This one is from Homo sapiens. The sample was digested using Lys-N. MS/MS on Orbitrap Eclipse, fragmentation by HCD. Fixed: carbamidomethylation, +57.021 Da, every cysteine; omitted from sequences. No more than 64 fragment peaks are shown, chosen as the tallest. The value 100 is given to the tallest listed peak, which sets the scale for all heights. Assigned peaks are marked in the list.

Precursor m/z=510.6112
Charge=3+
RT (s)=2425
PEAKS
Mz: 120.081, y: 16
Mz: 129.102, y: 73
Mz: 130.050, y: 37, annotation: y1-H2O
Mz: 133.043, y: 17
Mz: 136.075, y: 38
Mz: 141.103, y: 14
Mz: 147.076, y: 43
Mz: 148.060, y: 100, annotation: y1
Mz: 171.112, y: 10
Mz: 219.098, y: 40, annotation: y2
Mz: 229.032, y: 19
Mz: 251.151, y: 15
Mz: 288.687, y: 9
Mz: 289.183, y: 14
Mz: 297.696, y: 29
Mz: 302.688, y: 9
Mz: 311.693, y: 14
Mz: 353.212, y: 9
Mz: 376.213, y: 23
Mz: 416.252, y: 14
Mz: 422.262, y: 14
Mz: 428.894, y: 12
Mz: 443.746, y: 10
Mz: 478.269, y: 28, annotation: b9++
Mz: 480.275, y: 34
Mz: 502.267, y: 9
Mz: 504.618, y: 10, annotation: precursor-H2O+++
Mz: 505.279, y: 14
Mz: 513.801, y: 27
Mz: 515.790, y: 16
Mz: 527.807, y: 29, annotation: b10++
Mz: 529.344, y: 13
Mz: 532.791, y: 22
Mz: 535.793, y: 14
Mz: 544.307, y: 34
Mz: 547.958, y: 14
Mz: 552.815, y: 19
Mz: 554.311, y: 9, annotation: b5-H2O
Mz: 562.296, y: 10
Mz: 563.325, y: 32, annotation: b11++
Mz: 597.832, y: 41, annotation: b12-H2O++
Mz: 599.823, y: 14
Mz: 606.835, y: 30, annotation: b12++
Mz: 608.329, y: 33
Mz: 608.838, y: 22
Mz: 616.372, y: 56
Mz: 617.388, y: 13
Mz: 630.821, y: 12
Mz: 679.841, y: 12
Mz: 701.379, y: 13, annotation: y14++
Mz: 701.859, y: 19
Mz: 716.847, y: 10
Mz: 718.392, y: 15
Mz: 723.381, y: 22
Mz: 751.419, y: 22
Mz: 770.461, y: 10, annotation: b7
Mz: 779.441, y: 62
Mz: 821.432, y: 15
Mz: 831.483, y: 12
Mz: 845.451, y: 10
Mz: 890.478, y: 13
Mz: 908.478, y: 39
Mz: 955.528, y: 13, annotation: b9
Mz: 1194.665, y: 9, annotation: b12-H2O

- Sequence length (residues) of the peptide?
  Residues: 15.

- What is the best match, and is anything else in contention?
  KTREGVVQGVASVAE (prob. 99%)
Probably co-isolated: KRHSLEYSLRIQ/3 at m/z 510.62, with y1 147.076, b3 422.262, y4 529.344, b6 751.419, y6 779.441, y7 908.478